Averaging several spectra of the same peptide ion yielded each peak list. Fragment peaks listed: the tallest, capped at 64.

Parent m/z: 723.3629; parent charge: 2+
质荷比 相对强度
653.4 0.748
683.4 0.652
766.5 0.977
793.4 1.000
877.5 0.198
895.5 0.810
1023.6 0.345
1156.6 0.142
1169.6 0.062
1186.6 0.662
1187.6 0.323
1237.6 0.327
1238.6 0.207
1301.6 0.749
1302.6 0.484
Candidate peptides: {"(+144.10)-DYQELM(+15.99)NTK(+144.10)": "99%"}
Modified residues: an iTRAQ 4-plex tag on the N-terminus, oxidation on M6 and an iTRAQ 4-plex tag on K9
Chemical formula: C56[13C]6H100N14[15N]2O21S
Calculated monoisotopic mass: 1444.7112 Da
Share of listed intensity explained: 67%
Order not fixed by the main ion series: M6-K9
Fragment annotation:
| m/z | ion |
|---|---|
| 653.4 | y4 |
| 766.5 | y5 |
| 895.5 | y6 |
| 1023.6 | y7 |
| 1186.6 | y8 |
| 793.4 | b5 |
| 877.5 | y6-H2O |
| 1169.6 | y8-NH3 |
| 1187.6 | y8 iso1 |

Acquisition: The sample derives from Arabidopsis thaliana. The technique used to fragment the peptides was CID. MS2 resolution: low (0.5 m/z tolerance).